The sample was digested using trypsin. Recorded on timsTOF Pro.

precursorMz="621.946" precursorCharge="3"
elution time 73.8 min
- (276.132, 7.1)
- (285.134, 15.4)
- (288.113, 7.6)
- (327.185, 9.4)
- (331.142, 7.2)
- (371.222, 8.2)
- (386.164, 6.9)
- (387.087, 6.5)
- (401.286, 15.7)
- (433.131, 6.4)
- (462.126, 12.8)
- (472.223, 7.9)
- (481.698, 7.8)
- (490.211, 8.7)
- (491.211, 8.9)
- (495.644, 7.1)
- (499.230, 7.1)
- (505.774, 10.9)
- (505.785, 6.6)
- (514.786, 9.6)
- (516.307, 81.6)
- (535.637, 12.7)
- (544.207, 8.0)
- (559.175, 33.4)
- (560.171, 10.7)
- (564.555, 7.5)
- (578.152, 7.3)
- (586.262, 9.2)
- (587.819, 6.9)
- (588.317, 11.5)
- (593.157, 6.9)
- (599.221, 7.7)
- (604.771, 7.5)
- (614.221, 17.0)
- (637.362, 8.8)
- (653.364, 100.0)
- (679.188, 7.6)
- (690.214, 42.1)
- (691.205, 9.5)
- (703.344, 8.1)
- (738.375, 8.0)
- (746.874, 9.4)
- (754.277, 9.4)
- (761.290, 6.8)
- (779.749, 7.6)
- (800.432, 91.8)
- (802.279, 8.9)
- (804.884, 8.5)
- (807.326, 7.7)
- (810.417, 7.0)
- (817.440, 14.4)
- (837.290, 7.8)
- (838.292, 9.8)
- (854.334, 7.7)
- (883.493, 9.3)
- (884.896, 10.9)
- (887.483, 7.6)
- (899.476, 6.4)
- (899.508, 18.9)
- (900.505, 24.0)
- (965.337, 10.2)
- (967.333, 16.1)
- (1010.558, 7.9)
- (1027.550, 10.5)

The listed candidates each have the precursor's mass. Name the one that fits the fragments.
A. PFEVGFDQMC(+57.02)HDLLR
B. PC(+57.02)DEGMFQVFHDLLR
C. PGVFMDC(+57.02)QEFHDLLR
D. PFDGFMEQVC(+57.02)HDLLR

B; PC(+57.02)DEGMFQVFHDLLR.

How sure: confident
Annotated peaks:
  276.132 int. FQ
  285.134 int. FH
  327.185 y5 2+
  401.286 y3
  433.131 int. DEGM
  462.126 int. C(+57.02)DEG
  505.774 y8-NH3 2+
  516.307 y4
  559.175 b5
  587.819 y9 2+
  653.364 y5
  690.214 b6
  800.432 y6
  837.290 b7
  899.508 y7
  965.337 b8
  1027.550 y8